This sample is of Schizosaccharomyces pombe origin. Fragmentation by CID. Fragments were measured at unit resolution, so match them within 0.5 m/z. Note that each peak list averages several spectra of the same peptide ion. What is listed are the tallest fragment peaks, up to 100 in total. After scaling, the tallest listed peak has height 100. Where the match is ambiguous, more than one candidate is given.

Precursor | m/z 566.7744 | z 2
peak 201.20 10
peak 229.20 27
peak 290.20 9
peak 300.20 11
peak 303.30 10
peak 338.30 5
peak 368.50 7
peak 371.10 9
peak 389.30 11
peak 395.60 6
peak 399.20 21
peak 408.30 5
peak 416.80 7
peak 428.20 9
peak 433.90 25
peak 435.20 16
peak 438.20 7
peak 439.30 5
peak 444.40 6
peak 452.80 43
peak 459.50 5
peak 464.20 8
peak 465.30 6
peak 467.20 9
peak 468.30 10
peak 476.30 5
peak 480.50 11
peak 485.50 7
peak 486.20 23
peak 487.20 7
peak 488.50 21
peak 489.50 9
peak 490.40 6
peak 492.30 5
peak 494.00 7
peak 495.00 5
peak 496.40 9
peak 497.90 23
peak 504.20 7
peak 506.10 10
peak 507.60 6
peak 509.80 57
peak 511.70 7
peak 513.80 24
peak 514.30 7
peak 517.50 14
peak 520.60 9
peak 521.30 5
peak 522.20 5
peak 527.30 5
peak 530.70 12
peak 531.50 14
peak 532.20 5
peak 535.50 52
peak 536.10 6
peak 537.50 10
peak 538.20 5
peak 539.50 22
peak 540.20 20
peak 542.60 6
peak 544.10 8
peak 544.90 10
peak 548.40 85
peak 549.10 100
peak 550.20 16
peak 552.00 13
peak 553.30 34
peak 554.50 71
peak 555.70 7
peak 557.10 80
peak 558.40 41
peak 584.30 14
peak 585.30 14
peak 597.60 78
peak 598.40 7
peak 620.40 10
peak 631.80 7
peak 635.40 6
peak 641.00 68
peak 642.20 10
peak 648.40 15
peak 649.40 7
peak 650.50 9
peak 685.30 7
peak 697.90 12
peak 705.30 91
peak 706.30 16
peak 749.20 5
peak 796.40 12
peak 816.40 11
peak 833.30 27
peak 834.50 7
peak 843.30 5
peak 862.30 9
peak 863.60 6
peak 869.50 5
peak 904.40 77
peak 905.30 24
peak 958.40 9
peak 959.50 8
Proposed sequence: VEAQGVC[+57.0215]VDR [99%]
Modified residues: carbamidomethylation on C7 | Monoisotopic mass: 1131.5343 Da | Bonds covered: 9 of 9 | Protein match: Lysine-specific histone demethylase 2 (lsd2, Q10135) | Species: Schizosaccharomyces pombe | Residues the ladder does not order: none
Fragment assignments:
290.20	y2
389.30	y3
549.10	y4
648.40	y5
705.30	y6
833.30	y7
904.40	y8
452.80	y8++
517.50	y9++
229.20	b2
300.20	b3
428.20	b4
584.30	b6
843.30	b8
958.40	b9
532.20	y4-NH3
467.20	b5-H2O
201.20	a2
550.20	y4 M+1
649.40	y5 M+1
706.30	y6 M+1
905.30	y8 M+1